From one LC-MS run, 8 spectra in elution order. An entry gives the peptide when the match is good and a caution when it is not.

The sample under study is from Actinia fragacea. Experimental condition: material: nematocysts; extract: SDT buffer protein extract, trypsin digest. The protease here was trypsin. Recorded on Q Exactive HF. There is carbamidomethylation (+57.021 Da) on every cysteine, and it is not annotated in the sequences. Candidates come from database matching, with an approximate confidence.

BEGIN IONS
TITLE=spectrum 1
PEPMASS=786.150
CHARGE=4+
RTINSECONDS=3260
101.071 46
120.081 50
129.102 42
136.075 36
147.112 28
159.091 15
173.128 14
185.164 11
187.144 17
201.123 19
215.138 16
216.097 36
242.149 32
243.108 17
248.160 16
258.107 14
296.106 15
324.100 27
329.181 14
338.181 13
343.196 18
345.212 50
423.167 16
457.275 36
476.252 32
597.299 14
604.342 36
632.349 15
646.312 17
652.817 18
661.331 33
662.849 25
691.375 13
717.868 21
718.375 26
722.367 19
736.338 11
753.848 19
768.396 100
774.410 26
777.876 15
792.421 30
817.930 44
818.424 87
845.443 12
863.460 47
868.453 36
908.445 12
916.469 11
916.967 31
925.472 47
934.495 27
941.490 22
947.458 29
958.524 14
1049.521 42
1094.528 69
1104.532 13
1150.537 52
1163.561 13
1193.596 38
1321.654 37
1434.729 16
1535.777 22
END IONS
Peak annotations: 147.112 = y1 +K, 248.160 = y2 +T, 476.252 = y4 +PM, 632.349 = y5 +R, 818.424 = y7 +GE, 947.458 = y8 +E, 1094.528 = y9 +F, 1193.596 = y10 +V, 597.299 = y10^2, 1321.654 = y11 +Q, 661.331 = y11^2, 1434.729 = y12 +I, 717.868 = y12^2, 1535.777 = y13 +T, 768.396 = y13^2, 817.930 = y14^2 +V, 868.453 = y15^2 +T, 925.472 = y16^2 +N, 457.275 = b4, 604.342 = b5 +F, 691.375 = b6 +S, 792.421 = b7 +T, 863.460 = b8 +A, 934.495 = b9 +A, 1049.521 = b10 +D, 1163.561 = b11 +N, 646.312 = b12^2 +Q, 129.102 = y1-18, 652.817 = y11-17^2, 916.469 = y16-18^2, 916.967 = y16-17^2, 774.410 = b7-18, 845.443 = b8-18, 173.128 = internal TV-28, 187.144 = internal TI-28, 201.123 = internal TV, 215.138 = internal TI, 216.097 = internal SQ, 242.149 = internal QI, 243.108 = internal NQ, 258.107 = internal AAD, 329.181 = internal SQI, 343.196 = internal TIQ, 101.071 = Q immonium, 120.081 = F immonium, 718.375 = y12^2 iso1
Leading candidate: KSQIFSTAADNQNTVTIQVFEGERPMTK with an M+1 precursor
Reliability: 0.98
PTMs: none
From protein: Endoplasmic reticulum chaperone BIP (LOC116298213, A0A6P8IAZ2)
Observed mass: 3140.571 Da (M+1 peak)

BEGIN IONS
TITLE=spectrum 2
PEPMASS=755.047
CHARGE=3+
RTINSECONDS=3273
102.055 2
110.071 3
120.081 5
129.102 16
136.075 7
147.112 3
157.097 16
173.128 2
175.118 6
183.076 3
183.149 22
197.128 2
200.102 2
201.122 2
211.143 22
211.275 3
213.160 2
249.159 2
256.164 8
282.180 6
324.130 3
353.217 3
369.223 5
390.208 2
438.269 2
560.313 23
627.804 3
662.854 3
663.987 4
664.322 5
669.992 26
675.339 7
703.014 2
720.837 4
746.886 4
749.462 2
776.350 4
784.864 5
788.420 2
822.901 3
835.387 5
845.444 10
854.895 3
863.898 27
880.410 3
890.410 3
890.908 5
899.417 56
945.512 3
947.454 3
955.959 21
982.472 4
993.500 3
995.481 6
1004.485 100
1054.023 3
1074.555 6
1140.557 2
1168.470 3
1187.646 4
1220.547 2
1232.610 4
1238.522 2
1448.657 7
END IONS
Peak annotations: 175.118 = y1 +R, 390.208 = y3 +SQ, 560.313 = y5 +GL, 675.339 = y6 +D, 788.420 = y7 +L, 845.444 = y8 +G, 1074.555 = y10 +TQ, 1232.610 = y12 +GT, 720.837 = y14^2 +GE(+21.98), 784.864 = y15^2 +Q, 835.387 = y16^2 +T, 863.898 = y17^2 +G, 899.417 = y18^2 +A, 955.959 = y19^2 +L, 1004.485 = y20^2 +P, 669.992 = y20^3, 1054.023 = y21^2 +V, 703.014 = y21^3, 157.097 = b2 +GV, 256.164 = b3 +V, 353.217 = b4 +P, 776.350 = y15-17^2, 854.895 = y17-18^2, 890.410 = y18-18^2, 890.908 = y18-17^2, 947.454 = y19-17^2, 995.481 = y20-18^2, 129.102 = a2, 173.128 = internal LS-28, 183.149 = internal PL-28, 197.128 = internal VP, 201.122 = internal LS, 211.143 = internal PL, 282.180 = internal PLA
Leading candidate: GVVPLAGTQGEGTTQGLDGLSQR, carrying a sodium ion in place of a proton (+21.982 Da) at an undetermined site
Reliability: 0.90
From protein: Fructose-bisphosphate aldolase (LOC116288771, A0A6P8H7K2)
Observed mass: 2262.119 Da

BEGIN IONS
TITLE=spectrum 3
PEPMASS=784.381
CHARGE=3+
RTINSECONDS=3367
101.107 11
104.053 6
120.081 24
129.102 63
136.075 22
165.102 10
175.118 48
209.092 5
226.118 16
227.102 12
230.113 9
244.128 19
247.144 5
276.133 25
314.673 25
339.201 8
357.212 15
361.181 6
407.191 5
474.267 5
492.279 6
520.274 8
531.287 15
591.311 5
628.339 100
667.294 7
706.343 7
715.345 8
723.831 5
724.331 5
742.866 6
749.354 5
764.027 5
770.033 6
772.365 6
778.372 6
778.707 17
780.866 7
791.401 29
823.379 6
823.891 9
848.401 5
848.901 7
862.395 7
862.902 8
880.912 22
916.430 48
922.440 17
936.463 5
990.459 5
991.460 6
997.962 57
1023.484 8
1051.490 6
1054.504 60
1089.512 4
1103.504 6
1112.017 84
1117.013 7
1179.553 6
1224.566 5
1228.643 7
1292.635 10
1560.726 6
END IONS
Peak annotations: no ion series assigned
Leading candidate: unknown
Observed mass: 2350.121 Da

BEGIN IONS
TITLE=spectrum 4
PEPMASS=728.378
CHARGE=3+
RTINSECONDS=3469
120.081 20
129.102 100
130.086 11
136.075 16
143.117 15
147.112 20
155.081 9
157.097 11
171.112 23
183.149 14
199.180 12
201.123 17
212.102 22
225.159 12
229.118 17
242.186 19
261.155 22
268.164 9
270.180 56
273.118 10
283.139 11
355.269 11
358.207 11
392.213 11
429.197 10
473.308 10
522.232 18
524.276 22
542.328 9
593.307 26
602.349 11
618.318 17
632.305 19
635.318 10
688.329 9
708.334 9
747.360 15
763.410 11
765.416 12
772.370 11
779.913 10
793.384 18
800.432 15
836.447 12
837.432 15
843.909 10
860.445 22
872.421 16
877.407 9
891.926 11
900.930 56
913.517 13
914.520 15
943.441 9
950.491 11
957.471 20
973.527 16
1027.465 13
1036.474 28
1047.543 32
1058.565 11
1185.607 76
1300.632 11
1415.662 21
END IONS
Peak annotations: 147.112 = y1 +K, 618.318 = y5, 747.360 = y6 +E, 860.445 = y7 +L, 973.527 = y8 +I, 1185.607 = y10 +PD, 593.307 = y10^2, 1300.632 = y11 +D, 1415.662 = y12 +D, 708.334 = y12^2, 793.384 = y14^2 +GI, 843.909 = y15^2 +T, 872.421 = y16^2 +G, 900.930 = y17^2 +G, 957.471 = y18^2 +I, 157.097 = b2 +VG, 270.180 = b3 +I, 130.086 = y1-17, 891.926 = y17-18^2, 129.102 = a2, 242.186 = a3, 143.117 = internal GI-28, 171.112 = internal GI, 201.123 = internal ID-28, 229.118 = internal ID, 273.118 = internal GGTG
Leading candidate: VGIIGGTGIDDPDILEGRQ(+0.98)EK
Reliability: 0.95
PTMs: deamidation on Q19
From protein: S-methyl-5'-thioadenosine phosphorylase (LOC116299159, A0A6P8I522)
Observed mass: 2182.112 Da

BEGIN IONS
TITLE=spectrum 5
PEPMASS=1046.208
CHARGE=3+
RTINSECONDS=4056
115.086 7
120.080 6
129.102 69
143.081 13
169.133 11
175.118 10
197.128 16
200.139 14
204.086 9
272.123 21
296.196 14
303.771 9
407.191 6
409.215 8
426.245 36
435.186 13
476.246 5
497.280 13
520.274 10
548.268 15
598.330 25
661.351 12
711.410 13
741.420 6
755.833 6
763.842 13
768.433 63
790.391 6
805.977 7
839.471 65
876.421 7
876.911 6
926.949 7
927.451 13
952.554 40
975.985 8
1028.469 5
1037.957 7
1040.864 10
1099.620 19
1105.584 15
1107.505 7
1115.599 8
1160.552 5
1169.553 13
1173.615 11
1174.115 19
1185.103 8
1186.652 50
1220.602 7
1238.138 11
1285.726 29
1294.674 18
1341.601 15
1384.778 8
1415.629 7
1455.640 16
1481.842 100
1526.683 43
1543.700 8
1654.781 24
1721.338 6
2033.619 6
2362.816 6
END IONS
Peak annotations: 175.118 = y1 +R, 426.245 = y4 +PPG, 497.280 = y5 +A, 598.330 = y6 +T, 711.410 = y7 +I, 768.433 = y8 +G, 839.471 = y9 +A, 952.554 = y10 +I, 1099.620 = y11 +F, 1186.652 = y12 +S, 1285.726 = y13 +V, 1384.778 = y14 +V, 1481.842 = y15 +P, 741.420 = y15^2, 1173.615 = y23^2, 1238.138 = y24^2 +E, 1294.674 = y25^2 +L, 143.081 = b2 +AA, 272.123 = b3 +E, 435.186 = b4 +Y, 548.268 = b5 +L, 661.351 = b6 +L, 790.391 = b7 +E, 927.451 = b8 +H, 1169.553 = b10 +NQ, 1341.601 = b12 +GD, 1455.640 = b13 +N, 1526.683 = b14 +A, 763.842 = b14^2, 1654.781 = b15 +K, 876.421 = b16^2 +P, 409.215 = y4-17, 115.086 = a2, 407.191 = a4, 520.274 = a5, 169.133 = internal PV-28, 197.128 = internal PV, 200.139 = internal AK, 296.196 = internal PVV, 120.080 = F immonium, 1174.115 = y23^2 iso1
Leading candidate: AAEYLLEHNQGDNAKPVVSFIAGITAPPGR with an M+1 precursor
Reliability: 0.99
PTMs: none
From protein: Succinate--CoA ligase [ADP/GDP-forming] subunit alpha, mitochondrial (LOC116307395, A0A6P8J9G9)
Observed mass: 3135.602 Da (M+1 peak)

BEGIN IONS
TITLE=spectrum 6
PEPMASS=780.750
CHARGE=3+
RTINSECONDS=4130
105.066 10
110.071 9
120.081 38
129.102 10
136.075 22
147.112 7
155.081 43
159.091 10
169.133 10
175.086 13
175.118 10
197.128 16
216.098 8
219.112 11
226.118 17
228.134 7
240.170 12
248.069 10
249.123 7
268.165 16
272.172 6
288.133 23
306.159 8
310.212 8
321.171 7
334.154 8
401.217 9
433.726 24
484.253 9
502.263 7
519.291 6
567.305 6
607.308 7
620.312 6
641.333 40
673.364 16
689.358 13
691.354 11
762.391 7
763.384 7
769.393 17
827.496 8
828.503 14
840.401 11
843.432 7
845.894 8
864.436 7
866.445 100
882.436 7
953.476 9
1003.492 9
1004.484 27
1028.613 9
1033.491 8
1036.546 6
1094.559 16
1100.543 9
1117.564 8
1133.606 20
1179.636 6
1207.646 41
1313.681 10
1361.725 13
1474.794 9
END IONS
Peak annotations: 175.118 = y1 +R, 641.333 = y7, 321.171 = y7^2, 769.393 = y9 +GA, 866.445 = y10 +P, 433.726 = y10^2, 1036.546 = y12 +GL, 1133.606 = y13 +P, 567.305 = y13^2, 155.081 = b2 +GP, 673.364 = b8, 843.432 = b10 +P(+15.99)G, 1094.559 = b13 +PPG, 1207.646 = b14 +L, 1361.725 = b16 +PG, 1474.794 = b17 +L, 226.118 = internal PGA, 268.165 = internal PGL, 519.291 = internal PGPPGL
Leading candidate: GPPGPPGLP(+15.99)GPPGLPGLPGAPAGPSGR
Reliability: 0.15
Could also be: GPP(+15.99)GPPGLPGPPGLPGLPGAPAGPSGR (0.10); GPPGPP(+15.99)GLPGPPGLPGLPGAPAGPSGR (0.10)
Same sequence; the site is what is uncertain.
Observed mass: 2339.228 Da

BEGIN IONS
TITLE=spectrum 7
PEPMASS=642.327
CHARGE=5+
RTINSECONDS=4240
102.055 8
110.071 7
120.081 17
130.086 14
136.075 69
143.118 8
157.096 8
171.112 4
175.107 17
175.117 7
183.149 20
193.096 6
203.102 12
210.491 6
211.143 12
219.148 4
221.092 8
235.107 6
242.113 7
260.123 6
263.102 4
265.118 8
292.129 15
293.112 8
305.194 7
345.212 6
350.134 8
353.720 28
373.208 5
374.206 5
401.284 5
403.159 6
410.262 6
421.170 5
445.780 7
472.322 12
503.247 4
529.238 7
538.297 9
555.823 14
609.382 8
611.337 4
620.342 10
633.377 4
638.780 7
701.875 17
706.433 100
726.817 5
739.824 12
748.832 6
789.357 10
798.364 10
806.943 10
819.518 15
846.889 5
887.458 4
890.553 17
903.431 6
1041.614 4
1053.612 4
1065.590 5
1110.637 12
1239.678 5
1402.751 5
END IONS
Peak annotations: 175.117 = y1 +R, 401.284 = y3 +IL, 472.322 = y4 +A, 609.382 = y5 +H, 305.194 = y5^2, 706.433 = y6 +P, 353.720 = y6^2, 819.518 = y7 +L, 410.262 = y7^2, 890.553 = y8 +A, 445.780 = y8^2, 1053.612 = y9 +Y, 1110.637 = y10 +G, 555.823 = y10^2, 1239.678 = y11 +E, 620.342 = y11^2, 1402.751 = y12 +Y, 701.875 = y12^2, 806.943 = y14^2 +PI, 538.297 = y14^3, 203.102 = b2 +TT, 260.123 = b3 +G, 373.208 = b4 +I, 748.832 = b15^2, 798.364 = b16^2 +V, 846.889 = b17^2 +P, 903.431 = b18^2 +I, 611.337 = y11-18^2, 242.113 = b3-18, 739.824 = b15-18^2, 789.357 = b16-18^2, 175.107 = a2, 345.212 = a4, 143.118 = internal GI-28, 157.096 = internal GV, 171.112 = internal GI, 183.149 = internal PI-28, 193.096 = internal GY-28, 211.143 = internal PI, 221.092 = internal GY, 235.107 = internal YA, 265.118 = internal YE-28, 292.129 = internal GYA, 293.112 = internal YE, 350.134 = internal YEG, 374.206 = internal PIY, 421.170 = internal EGYA, 503.247 = internal PIYE, 102.055 = E immonium, 110.071 = H immonium, 120.081 = F immonium, 136.075 = Y immonium
Leading candidate: TTGIVFDSGDGVSHTVPIYEGYALPHAILR plus a sodium ion in place of a proton (+21.982 Da), site not determined
Reliability: 0.90
From protein: Actin, cytoplasmic-like (LOC116301916, A0A6P8IJM9)
Observed mass: 3206.599 Da

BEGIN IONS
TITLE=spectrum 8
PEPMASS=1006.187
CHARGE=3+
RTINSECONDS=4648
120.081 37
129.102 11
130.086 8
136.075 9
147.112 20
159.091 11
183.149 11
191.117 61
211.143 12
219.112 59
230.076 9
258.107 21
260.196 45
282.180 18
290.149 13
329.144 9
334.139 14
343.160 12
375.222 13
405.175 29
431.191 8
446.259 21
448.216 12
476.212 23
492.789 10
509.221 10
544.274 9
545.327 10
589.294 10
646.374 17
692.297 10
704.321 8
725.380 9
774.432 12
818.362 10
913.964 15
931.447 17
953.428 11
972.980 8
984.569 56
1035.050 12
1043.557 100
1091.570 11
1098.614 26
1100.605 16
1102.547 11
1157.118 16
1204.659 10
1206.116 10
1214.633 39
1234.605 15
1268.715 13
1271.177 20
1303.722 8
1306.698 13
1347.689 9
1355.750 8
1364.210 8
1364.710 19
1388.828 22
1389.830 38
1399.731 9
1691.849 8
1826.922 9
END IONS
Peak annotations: 147.112 = y1 +K, 260.196 = y2 +I, 375.222 = y3 +D, 446.259 = y4 +A, 545.327 = y5 +V, 646.374 = y6 +T, 774.432 = y7 +Q, 984.569 = y9 +PI, 492.789 = y9^2, 1098.614 = y10 +N, 1268.715 = y12 +GL, 1355.750 = y13 +S, 1691.849 = y16 +AE(+21.98)N, 1043.557 = y20^2, 1157.118 = y22^2 +NI, 1214.633 = y23^2 +D, 1271.177 = y24^2 +L, 1306.698 = y25^2 +A, 1364.210 = y26^2 +D, 1399.731 = y27^2 +A, 219.112 = b2 +AF, 290.149 = b3 +A, 405.175 = b4 +D, 476.212 = b5 +A, 589.294 = b6 +L, 704.321 = b7 +D, 818.362 = b8 +N, 931.447 = b9 +I, 129.102 = y1-18, 130.086 = y1-17, 1035.050 = y20-17^2, 1206.116 = y23-17^2, 191.117 = a2, 448.216 = a5, 183.149 = internal IP-28, 211.143 = internal IP, 230.076 = internal DN, 258.107 = internal ADA, 282.180 = internal PLA, 334.139 = internal FAD, 343.160 = internal LDN, 120.081 = F immonium, 1364.710 = y26^2 iso1
Leading candidate: AFADALDNIPLALAENSGLNPIQTVADIK + a sodium ion in place of a proton (+21.982 Da) (site open)
Reliability: 0.90
From protein: T-complex protein 1 subunit epsilon (LOC116295640, A0A6P8I3I3)
Observed mass: 3015.539 Da